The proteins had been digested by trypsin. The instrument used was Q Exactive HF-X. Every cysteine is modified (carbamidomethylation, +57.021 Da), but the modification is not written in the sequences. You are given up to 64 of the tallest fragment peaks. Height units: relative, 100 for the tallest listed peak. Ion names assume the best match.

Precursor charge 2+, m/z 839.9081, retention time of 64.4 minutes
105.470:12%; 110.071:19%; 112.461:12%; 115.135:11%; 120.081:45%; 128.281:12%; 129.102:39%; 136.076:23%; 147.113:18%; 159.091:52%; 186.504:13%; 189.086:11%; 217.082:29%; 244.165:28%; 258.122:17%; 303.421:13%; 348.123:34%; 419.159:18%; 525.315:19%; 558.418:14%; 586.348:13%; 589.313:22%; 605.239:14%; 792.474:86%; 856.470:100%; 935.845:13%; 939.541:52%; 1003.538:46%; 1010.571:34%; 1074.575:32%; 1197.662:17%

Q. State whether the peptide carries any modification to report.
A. Yes, the peptide carries oxidation on M12.

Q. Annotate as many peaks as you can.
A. y5 = 589.313, y8 = 856.470, y9 = 1003.538, y10 = 1074.575, b2 = 217.082, b3 = 348.123, b4 = 419.159, b5 = 605.239, y5-CH4SO = 525.315, y8-CH4SO = 792.474, y9-CH4SO = 939.541, y10-CH4SO = 1010.571, a2 = 189.086, int(AW) = 258.122, F immonium = 120.081, W immonium = 159.091

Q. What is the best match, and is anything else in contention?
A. SEMAWAFPAVPM(ox)VAR [99%]

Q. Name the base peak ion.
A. For m/z 856.470, the assignment is y8: the last 8 residues (PAVPMVAR), charge 1+.

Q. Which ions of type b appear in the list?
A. b2, b3, b4 and b5.